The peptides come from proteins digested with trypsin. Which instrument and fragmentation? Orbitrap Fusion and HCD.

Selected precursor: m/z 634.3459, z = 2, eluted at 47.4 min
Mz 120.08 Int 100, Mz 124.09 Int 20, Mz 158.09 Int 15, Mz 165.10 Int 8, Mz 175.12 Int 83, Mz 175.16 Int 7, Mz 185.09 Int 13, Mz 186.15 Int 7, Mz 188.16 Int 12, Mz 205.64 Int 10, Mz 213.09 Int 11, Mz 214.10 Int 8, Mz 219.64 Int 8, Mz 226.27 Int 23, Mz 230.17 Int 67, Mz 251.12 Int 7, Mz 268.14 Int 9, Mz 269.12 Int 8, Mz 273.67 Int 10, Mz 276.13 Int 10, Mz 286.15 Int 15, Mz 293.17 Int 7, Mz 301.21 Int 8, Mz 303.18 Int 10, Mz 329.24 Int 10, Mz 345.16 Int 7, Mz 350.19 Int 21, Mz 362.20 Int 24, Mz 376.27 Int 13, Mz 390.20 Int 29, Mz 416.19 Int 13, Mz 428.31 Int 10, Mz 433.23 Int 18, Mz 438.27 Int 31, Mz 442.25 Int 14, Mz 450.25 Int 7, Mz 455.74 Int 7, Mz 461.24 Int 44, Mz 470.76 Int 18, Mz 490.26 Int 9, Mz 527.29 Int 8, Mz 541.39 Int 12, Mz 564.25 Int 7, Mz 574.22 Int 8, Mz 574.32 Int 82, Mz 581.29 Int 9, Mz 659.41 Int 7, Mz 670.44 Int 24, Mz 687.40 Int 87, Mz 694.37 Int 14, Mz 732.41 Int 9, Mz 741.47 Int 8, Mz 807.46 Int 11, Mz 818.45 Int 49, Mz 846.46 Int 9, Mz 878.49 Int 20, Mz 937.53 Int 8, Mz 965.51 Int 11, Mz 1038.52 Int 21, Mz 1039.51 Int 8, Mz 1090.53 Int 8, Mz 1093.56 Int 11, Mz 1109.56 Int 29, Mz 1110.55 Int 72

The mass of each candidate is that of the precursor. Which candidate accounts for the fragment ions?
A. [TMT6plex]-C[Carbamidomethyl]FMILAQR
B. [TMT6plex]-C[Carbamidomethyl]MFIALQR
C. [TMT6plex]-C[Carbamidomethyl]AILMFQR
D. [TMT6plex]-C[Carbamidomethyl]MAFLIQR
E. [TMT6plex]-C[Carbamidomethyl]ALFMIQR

It is C, [TMT6plex]-C[Carbamidomethyl]AILMFQR.

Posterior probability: 0.99
Ions assigned: 175.12 y(1), 303.18 y(2), 450.25 y(3), 581.29 y(4), 694.37 y(5), 807.46 y(6), 878.49 y(7), 390.20 b(1), 461.24 b(2), 574.32 b(3), 687.40 b(4), 818.45 b(5), 965.51 b(6), 1093.56 b(7), 158.09 y(1)-NH3, 286.15 y(2)-NH3, 564.25 y(4)-NH3, 362.20 a(1), 659.41 a(4), 276.13 internal-FQ, 120.08 imm. F, 230.17 tag ion